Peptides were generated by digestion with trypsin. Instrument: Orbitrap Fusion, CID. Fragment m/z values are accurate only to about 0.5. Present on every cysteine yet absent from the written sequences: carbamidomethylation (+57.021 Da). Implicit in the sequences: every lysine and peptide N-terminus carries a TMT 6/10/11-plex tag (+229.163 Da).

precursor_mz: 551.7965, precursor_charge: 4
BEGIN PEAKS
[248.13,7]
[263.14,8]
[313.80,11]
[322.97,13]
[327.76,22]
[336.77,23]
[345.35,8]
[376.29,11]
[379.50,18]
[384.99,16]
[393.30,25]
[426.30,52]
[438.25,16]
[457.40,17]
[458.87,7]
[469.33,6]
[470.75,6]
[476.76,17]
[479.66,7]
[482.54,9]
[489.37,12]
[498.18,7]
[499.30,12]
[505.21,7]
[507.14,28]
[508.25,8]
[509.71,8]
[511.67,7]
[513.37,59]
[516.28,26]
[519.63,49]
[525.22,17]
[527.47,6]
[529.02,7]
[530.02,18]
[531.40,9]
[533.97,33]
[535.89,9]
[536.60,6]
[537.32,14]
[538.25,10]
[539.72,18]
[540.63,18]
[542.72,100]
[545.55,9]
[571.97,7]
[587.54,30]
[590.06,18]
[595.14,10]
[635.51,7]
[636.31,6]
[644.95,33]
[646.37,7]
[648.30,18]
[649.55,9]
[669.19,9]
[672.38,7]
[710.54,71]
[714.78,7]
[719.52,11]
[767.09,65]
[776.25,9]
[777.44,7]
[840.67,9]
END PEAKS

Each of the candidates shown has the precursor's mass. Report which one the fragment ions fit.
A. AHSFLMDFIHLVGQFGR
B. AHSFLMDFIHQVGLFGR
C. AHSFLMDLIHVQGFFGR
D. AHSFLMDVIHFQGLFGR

B, which is AHSFLMDFIHQVGLFGR.

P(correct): 0.99
What each peak is: 263.14: b3 2+ | 336.77: b4 2+ | 393.30: b5 2+ | 438.25: b2 | 457.40: y8 2+ | 458.87: b6 2+ | 516.28: b7 2+ | 519.63: b11 3+ | 525.22: b3 | 587.54: y10 2+ | 644.95: y11 2+ | 646.37: b9 2+ | 648.30: y6 | 672.38: b4 | 710.54: y12 2+ | 714.78: b10 2+ | 767.09: y13 2+ | 776.25: y7 | 840.67: y14 2+